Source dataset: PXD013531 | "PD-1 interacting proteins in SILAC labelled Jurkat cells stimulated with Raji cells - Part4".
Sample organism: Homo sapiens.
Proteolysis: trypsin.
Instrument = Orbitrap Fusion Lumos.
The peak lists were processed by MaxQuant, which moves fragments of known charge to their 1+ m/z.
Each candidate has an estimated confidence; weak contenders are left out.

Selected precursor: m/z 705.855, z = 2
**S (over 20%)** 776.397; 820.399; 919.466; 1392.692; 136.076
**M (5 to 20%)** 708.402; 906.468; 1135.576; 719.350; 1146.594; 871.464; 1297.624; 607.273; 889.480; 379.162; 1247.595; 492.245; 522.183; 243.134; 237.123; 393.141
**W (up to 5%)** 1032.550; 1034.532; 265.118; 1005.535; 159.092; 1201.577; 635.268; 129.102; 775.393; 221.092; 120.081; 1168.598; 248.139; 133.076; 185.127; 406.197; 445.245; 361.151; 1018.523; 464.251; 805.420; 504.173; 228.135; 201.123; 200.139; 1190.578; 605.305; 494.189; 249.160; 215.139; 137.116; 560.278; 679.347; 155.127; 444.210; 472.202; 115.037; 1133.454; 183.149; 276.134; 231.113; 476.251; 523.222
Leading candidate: YTNLVTGWQYR(+10) [confident, 99%]
Modifications: a heavy SILAC label on R11
Matched intensity: 32%
Bonds covered: 7 of 10
Observed mass: 1409.695 Da
Identified fragments: y1 (185.13); y3 (476.25); y5 (719.35); y6 (820.40); y7 (919.47); y8 (1032.55); y9 (1146.59); b2 (265.12); b3 (379.16); b4 (492.25); b3-18 (361.15); a2 (237.12); a4 (464.25); Y immonium (136.08); W immonium (159.09)